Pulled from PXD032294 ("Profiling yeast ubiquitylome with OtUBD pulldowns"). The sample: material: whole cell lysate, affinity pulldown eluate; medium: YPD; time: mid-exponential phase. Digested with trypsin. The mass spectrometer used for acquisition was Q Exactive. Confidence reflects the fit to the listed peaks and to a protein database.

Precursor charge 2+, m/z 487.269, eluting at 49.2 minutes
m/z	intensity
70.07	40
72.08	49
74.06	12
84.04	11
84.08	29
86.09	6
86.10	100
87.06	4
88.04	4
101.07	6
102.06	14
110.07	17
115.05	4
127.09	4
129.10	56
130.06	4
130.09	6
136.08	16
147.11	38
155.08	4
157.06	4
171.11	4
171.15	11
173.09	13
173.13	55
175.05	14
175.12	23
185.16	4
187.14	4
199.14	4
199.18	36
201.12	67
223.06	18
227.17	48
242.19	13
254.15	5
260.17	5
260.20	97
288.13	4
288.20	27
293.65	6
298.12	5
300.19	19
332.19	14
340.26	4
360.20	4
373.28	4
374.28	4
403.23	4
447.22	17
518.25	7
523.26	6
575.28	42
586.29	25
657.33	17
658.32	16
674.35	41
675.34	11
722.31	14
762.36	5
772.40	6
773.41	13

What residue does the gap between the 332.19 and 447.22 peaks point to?
The residue matching the gap of 115.03 is asparagine (N) with deamidation, residue mass 115.03.

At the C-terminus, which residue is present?
K, that is, lysine.

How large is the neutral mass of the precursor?
972.523 Da, from (m/z − 1.00728) × 2.

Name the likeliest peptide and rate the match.
SLVVGAN[Deamidated]GAGK, probability 99%

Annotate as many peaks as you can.
72.08 is immonium V, 84.08 is immonium K-NH3, 86.10 is immonium L/I, 129.10 is y1-H2O, 130.09 is y1-NH3, 147.11 is y1, 171.15 is internal VV-CO, 173.13 is a2, 199.14 is internal VV, 201.12 is b2, 300.19 is b3, 332.19 is y4, 447.22 is y5, 518.25 is y6, 575.28 is y7, 674.35 is y8, 773.41 is y9

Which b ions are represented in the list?
b2 and b3.

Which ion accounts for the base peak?
It is immonium L/I at m/z 86.10: the immonium ion of leucine or isoleucine.

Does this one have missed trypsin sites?
Zero.